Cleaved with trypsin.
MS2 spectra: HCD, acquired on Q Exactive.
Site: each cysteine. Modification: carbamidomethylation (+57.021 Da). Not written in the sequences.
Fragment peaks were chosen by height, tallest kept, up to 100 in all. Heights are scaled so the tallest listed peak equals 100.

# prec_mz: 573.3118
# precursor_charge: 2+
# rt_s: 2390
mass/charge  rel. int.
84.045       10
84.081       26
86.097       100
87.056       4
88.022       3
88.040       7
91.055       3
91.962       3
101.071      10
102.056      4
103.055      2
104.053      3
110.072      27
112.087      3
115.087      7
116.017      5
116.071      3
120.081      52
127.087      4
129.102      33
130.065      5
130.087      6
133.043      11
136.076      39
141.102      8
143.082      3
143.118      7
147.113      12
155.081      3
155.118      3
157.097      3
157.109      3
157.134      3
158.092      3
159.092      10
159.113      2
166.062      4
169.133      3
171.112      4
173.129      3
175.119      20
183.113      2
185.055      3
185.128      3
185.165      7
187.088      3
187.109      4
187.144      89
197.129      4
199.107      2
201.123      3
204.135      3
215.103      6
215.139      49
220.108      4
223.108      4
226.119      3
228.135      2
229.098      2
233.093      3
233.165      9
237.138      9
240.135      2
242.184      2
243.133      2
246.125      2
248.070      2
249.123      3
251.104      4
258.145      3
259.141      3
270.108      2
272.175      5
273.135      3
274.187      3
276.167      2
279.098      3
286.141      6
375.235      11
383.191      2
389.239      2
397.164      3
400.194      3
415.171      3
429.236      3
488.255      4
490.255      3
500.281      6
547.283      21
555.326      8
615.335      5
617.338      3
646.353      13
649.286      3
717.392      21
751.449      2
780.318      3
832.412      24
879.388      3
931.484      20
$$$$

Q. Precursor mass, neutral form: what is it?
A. Evaluating 2 × (m/z − 1.00728) gives 1144.609 Da.

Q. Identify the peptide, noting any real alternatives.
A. TLVDAVGDVTR
Confidence: 99%

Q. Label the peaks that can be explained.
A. 86.10 is immonium L/I | 88.04 is immonium D | 112.09 is immonium R-17 | 129.10 is int. VG-28 | 143.12 is int. AV-28 | 157.10 is int. VG | 157.11 is y1-18 | 158.09 is y1-17 | 171.11 is int. AV | 173.13 is int. VT-28 | 175.12 is y1 | 183.11 is int. VT-18 | 187.11 is int. VD-28 | 187.14 is a2 | 197.13 is b2-18 | 201.12 is int. VT | 215.10 is int. VD | 215.14 is b2 | 228.14 is int. AVG | 259.14 is y2-17 | 276.17 is y2 | 286.14 is int. VDA | 375.24 is y3 | 429.24 is b4 | 547.28 is y5 | 646.35 is y6 | 717.39 is y7 | 832.41 is y8 | 931.48 is y9

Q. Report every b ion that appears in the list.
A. b2 and b4.

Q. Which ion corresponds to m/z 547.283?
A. m/z 547.283 corresponds to y5, i.e. the last 5 residues (GDVTR), charge 1+.

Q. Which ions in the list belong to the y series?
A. y1, y2, y3, y5, y6, y7, y8 and y9.

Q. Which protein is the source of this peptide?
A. methylmalonate-semialdehyde dehydrogenase (CoA acylating) (RRG08_026724, A0AAE1CMR4), residues 121 to 131.